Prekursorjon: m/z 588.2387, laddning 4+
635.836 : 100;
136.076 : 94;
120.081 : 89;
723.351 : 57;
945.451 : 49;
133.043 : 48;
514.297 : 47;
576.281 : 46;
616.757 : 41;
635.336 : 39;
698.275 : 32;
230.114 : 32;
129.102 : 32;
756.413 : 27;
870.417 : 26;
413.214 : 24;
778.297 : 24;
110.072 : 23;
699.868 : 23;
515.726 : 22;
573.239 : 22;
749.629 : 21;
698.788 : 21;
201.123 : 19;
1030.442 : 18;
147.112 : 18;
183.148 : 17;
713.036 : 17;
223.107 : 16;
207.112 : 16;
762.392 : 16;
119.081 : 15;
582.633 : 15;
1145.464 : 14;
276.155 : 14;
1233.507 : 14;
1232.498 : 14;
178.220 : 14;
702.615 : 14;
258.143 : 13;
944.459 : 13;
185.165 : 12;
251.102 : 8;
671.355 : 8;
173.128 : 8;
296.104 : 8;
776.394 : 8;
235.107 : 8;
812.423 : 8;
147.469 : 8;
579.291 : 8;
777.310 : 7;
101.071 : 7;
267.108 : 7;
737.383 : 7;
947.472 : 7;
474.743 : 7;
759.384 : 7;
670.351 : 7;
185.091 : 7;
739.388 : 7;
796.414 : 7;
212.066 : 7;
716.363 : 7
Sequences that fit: {"NNQDHSVC(+57.02)YSDC(+57.02)FFYHEK": "99%"}
Mods: carbamidomethylation on C8 and carbamidomethylation on C12
Formula: C101H136N28O34S2
Matched intensity: 56%
Backbone bonds with an ion: 11 of 17
Measured neutral mass: 2348.926 Da
Residues whose order the peaks leave open: N1-V7
Peak labels: imm(Y) 136.076, imm(F) 120.081, y5+ 723.351, imm(C(cam)) 133.043, y4+ 576.281, y9++ 616.757, y10++ 698.275, y1-H2O+ 129.102, y6+ 870.417, y3+ 413.214, y11++ 778.297, imm(H) 110.072, y7++ 515.726, y8++ 573.239, y10++ 13C 698.788, y7+ 1030.442, y1+ 147.112, YS-CO internal 223.107, y3++ 207.112, y8+ 1145.464, y2+ 276.155, y9+ 13C 1233.507, y9+ 1232.498, y2-H2O+ 258.143, YS internal 251.102, b7-H2O+ 777.310, imm(Q) 101.071, HE internal 267.108, b2-NH3+ 212.066

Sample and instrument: Acquired on Orbitrap Fusion ETD with HCD. No biological sample was used; the peptides were synthesised.